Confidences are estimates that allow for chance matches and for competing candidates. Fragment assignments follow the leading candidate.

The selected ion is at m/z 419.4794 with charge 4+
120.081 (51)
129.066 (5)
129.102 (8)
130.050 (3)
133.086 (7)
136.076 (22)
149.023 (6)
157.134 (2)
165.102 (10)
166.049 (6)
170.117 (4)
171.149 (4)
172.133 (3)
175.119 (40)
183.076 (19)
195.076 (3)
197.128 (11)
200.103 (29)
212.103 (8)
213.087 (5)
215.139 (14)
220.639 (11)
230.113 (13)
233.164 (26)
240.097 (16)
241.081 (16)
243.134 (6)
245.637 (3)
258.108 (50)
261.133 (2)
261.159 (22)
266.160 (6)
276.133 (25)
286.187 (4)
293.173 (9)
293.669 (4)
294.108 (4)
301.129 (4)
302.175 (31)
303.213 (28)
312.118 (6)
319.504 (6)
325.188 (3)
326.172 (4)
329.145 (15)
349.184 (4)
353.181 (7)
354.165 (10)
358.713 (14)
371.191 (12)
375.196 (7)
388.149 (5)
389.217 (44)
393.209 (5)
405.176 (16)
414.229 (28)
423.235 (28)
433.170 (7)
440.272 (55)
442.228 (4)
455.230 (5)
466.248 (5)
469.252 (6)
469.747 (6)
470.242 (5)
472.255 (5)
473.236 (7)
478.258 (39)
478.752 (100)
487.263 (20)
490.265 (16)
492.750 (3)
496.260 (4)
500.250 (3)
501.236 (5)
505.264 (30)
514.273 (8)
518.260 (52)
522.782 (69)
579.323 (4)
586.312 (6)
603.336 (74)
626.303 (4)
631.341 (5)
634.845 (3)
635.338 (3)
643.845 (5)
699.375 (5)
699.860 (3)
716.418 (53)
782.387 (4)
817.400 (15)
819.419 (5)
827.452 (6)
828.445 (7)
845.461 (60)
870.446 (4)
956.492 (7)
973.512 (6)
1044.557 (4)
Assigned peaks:
* 478.752 = y7-NH3^2
* 603.336 = y4
* 522.782 = y8^2
* 845.461 = y6
* 440.272 = y3
* 716.418 = y5
* 518.260 = b4
* 120.081 = immonium F
* 258.108 = int. QE
* 389.217 = b3
* 175.119 = y1
* 478.258 = y7-H2O^2
* 302.175 = y4^2
* 200.103 = int. AQ
* 303.213 = y2
* 423.235 = y6^2
* 414.229 = y6-H2O^2
* 233.164 = a2
* 276.133 = int. FQ
* 261.159 = b2
* 136.076 = immonium Y
* 487.263 = y7^2
* 490.265 = a4
* 405.176 = int. FQE
* 240.097 = int. QE-H2O
* 329.145 = int. AQE
* 215.139 = int. EI-CO
* 358.713 = y5^2
* 230.113 = int. QE-CO
* 371.191 = int. QEI
* 220.639 = y3^2
* 514.273 = y8-NH3^2
* 956.492 = y7-NH3
* 353.181 = int. QEI-H2O
* 266.160 = int. HK
* 243.134 = int. EI
* 586.312 = y4-NH3
* 827.452 = y6-H2O
* 973.512 = y7
* 472.255 = y11^3
* 501.236 = b4-NH3
* 631.341 = b5
* 643.845 = y10^2
* 286.187 = y2-NH3
* 1044.557 = y8
* 579.323 = y9^2
* 442.228 = int. QEIA
* 301.129 = int. YH
* 634.845 = y10-H2O^2
* 500.250 = b4-H2O
Candidate: IFQEIAQELYHKR
Probability correct: 0.99
Also possible: none
Formula: C77H119N21O21 | Calculated monoisotopic mass: 1673.8889 Da | Explained intensity: 79% | Backbone bonds with an ion: 11 of 12 | Organism: Homo sapiens | Observed mass: 1673.888 Da | Stretches of unproven order: I1-F2

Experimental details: The analysed material came from Homo sapiens. Conditions of this sample: material: extracellular vesicles from monocyte-derived macrophages. The digestion used trypsin. Fragmentation: HCD.